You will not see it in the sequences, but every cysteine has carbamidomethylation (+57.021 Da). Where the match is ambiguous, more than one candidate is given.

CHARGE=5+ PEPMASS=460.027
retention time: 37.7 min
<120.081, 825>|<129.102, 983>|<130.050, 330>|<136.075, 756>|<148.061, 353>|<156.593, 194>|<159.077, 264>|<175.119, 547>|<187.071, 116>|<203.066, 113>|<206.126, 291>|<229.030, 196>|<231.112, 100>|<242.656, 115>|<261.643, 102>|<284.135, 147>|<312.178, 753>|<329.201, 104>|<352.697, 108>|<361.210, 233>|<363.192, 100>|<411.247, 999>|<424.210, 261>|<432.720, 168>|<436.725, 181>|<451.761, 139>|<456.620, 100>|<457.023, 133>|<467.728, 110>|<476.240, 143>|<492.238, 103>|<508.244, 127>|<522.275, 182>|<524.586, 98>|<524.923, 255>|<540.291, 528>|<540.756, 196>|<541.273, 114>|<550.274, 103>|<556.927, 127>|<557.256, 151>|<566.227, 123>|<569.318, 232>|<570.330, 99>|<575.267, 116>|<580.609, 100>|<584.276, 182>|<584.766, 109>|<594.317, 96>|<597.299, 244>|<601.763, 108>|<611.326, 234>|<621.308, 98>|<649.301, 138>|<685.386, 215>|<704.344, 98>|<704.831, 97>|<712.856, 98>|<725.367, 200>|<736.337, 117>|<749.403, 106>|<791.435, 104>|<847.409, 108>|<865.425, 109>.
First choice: KRFPGYDSESKEFNAEVHR
Estimated confidence: near certain
Modifications: none
Molecular formula: C101H150N30O32
Explained intensity: 58%
Bond coverage: 12 of 18
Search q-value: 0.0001
Source protein: Large ribosomal subunit protein uL18 (RPL5, P46777)
Taxon: Homo sapiens
Neutral mass: 2295.099 Da
Identified fragments: 120.081 imm F, 136.075 imm Y, 156.593 y2++, 175.119 y1, 203.066 internal-DS, 206.126 y3++, 261.643 y4-H2O++, 312.178 y2, 363.192 y6++, 411.247 y3, 424.210 b7-NH3++, 432.720 b7++, 436.725 y7++, 456.620 precursor-NH3^5, 467.728 b8-NH3++, 476.240 b8++, 492.238 y8-H2O++, 522.275 y4-H2O, 524.586 b13+++, 540.291 y4, 540.756 b9++, 569.318 b5-NH3, 575.267 b10-H2O++, 584.276 b10++, 611.326 y5, 704.344 b12-NH3++, 712.856 b12++, 725.367 y6, 749.403 b6, 847.409 b7-NH3

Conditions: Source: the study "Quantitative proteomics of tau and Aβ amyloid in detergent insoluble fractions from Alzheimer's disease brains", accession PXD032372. organism=Homo sapiens. Sample details: material: frontal cortex; clinical group: Alzheimer's disease. The digestion used Lys-N. Fragmentation was carried out by HCD, with Orbitrap Eclipse as the instrument.